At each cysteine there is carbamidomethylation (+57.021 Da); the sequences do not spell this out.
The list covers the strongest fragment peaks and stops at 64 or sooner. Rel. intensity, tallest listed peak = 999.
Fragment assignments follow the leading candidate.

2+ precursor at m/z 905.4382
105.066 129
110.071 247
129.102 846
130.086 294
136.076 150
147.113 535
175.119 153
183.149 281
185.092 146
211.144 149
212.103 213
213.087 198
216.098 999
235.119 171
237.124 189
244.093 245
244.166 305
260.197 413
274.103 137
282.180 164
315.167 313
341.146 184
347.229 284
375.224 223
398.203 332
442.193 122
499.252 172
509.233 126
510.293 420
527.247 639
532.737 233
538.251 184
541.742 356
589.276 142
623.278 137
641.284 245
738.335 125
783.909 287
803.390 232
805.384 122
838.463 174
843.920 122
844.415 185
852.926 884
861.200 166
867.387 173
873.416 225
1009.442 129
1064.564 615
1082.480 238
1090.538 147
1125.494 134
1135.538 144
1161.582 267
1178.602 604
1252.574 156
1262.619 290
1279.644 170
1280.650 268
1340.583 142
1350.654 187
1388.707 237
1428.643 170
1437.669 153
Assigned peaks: {"129.102": "y1-H2O", "130.086": "y1-NH3", "136.076": "imm(Y)", "147.113": "y1", "260.197": "y2", "315.167": "int(VTN)", "341.146": "int(NPE)", "347.229": "y3", "442.193": "int(TNPE)", "510.293": "y4", "838.463": "y7", "1064.564": "y9", "1161.582": "y10-NH3", "1178.602": "y10", "1262.619": "y11-NH3", "1279.644": "y11"}
Best match: [Acetyl]-NQM[Oxidation]VTNPENTIYSIK 99%
Modified residues: acetylation on the N-terminus and oxidation on M3
Precursor error: +0.2 ppm
Intensity explained: 34%
Cleavages seen: 8 of 14
Precursor neutral mass: 1808.862 Da

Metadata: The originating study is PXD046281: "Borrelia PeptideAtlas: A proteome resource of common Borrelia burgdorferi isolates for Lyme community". Organism of origin: Borreliella burgdorferi. The sample: run type: fraction series; strain: B31-5A4; extract: total proteome, high pH reversed-phase fractionation; fraction: fraction 2.